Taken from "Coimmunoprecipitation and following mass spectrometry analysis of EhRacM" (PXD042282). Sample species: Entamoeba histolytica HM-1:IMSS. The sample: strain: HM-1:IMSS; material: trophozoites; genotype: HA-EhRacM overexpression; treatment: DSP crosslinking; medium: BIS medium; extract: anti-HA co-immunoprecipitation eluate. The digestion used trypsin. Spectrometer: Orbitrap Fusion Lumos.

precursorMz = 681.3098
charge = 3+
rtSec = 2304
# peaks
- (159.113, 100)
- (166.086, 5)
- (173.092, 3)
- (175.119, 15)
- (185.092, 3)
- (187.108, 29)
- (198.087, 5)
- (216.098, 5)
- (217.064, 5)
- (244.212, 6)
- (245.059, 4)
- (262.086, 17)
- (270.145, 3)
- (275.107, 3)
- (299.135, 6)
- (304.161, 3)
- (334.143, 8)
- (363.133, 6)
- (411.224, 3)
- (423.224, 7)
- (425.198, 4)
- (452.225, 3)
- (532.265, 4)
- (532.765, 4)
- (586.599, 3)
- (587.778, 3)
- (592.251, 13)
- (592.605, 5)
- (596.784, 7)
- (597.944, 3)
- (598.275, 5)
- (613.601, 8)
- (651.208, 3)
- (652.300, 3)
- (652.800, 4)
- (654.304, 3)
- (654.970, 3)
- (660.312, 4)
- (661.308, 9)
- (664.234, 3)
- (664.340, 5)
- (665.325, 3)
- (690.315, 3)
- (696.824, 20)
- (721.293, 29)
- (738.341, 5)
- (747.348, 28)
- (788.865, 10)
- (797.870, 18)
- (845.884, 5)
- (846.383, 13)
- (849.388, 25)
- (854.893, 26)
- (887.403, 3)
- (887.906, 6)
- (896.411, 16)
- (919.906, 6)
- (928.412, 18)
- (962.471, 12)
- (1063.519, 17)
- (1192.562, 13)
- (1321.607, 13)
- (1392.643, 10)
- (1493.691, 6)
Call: SVM[Oxidation]NTTAEETLKEC[Carbamidomethyl]QER, confident
Elemental formula: C80H136N24O34S2
Mass error: -0.8 ppm
From protein: Signal recognition particle receptor alpha subunit, putative (EHI_200840, C4M3Y9)
Species: Entamoeba histolytica
Fragment matches: 159.11 (a2), 173.09 (internal-TA), 175.12 (y1), 187.11 (b2), 198.09 (internal-NT-18), 216.10 (internal-NT), 262.09 (internal-M[Oxidation]N), 270.15 (b3-64), 304.16 (y2), 334.14 (b3), 363.13 (internal-M[Oxidation]NT), 425.20 (y6^2), 532.27 (y8^2), 532.77 (y8^2 M+1), 587.78 (y9-18^2), 592.25 (y4), 596.78 (y9^2), 652.30 (y10-18^2), 652.80 (b12-17^2), 696.82 (y11^2), 721.29 (y5), 738.34 (y12-18^2), 747.35 (y12^2), 788.87 (y13-18^2), 797.87 (y13^2), 845.88 (y14-18^2), 846.38 (y14-17^2), 849.39 (y6), 854.89 (y14^2), 896.41 (y15-64^2), 919.91 (y15-17^2), 928.41 (y15^2), 962.47 (y7), 1063.52 (y8), 1192.56 (y9), 1392.64 (y11), 1493.69 (y12)